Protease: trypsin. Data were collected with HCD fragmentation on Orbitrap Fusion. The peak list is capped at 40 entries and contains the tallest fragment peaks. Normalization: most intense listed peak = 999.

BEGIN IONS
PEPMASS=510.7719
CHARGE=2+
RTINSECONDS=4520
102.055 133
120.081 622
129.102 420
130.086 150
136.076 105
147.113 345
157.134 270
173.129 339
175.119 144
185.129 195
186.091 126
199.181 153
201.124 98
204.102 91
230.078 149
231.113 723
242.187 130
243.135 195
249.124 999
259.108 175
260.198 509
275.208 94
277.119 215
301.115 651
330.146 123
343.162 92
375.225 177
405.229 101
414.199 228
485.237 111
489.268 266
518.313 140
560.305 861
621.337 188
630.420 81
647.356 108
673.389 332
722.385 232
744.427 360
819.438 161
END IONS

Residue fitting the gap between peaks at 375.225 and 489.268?
Measured gap 114.043 versus residue mass 114.043: a match to asparagine (N).

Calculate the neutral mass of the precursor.
Neutral mass: 1019.529 Da; formula: (m/z − 1.00728) × 2.

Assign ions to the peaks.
[(147.113, "y1 +K"), (260.198, "y2 +L"), (375.225, "y3 +D"), (489.268, "y4 +N"), (560.305, "y5 +A"), (673.389, "y6 +L"), (744.427, "y7 +A"), (277.119, "b2 +EF"), (129.102, "y1-H2O"), (130.086, "y1-NH3"), (242.187, "y2-H2O"), (259.108, "b2-H2O"), (330.146, "b3-H2O"), (102.055, "a1"), (249.124, "a2"), (157.134, "int. AL-CO"), (185.129, "int. AL"), (230.078, "int. ND"), (301.115, "int. AND"), (343.162, "int. NDL"), (414.199, "int. LAND"), (120.081, "immonium F")]

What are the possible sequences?
EFALANDLK (confidence 99%)

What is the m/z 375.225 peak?
That peak, m/z 375.225, is y3: the last 3 residues (DLK), charge 1+.

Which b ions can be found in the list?
b2.

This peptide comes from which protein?
Methionyl-tRNA formyltransferase (fmt, D5RBE3), residues 56 to 64.

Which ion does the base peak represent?
The signal at m/z 249.124 is annotated a2: the first 2 residues (EF), charge 1+, minus CO.